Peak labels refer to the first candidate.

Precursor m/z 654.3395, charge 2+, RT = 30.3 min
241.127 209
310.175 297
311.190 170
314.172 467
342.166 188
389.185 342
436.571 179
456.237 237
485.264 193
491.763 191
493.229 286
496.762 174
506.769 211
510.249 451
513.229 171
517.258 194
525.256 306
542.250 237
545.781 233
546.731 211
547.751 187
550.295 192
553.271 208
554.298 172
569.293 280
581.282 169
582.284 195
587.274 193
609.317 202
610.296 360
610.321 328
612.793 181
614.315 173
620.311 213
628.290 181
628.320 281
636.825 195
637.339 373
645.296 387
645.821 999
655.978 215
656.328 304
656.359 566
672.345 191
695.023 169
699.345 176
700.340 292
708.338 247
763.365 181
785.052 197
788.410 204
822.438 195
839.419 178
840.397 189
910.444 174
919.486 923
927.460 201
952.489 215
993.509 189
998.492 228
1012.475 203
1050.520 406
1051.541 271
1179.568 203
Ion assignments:
310.175,y2
510.249,y4
609.317,y5
822.438,y7
919.486,y8
1050.520,y9
1179.568,y10
389.185,b3
699.345,b6
927.460,b8
998.492,b9
581.282,b10(2+)
493.229,y4-17
517.258,y9-17(2+)
910.444,b8-17
645.821,parent-17(2+)
610.321,internal-PNVVEA
Proposed sequence: KEMPNVVEAYK
ID confidence: 0.99
Molecular formula: C58H94N14O18S; Monoisotopic mass: 1306.6591 Da; Precursor mass error: +4.1 ppm; Backbone bonds with an ion: 9 of 10; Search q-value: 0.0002; Measured neutral mass: 1306.664 Da

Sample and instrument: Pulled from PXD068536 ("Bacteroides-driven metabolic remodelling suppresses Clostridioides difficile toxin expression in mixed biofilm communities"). Organism of origin: Phocaeicola dorei CL02T00C15. Enzyme: trypsin. Acquired on timsTOF Pro.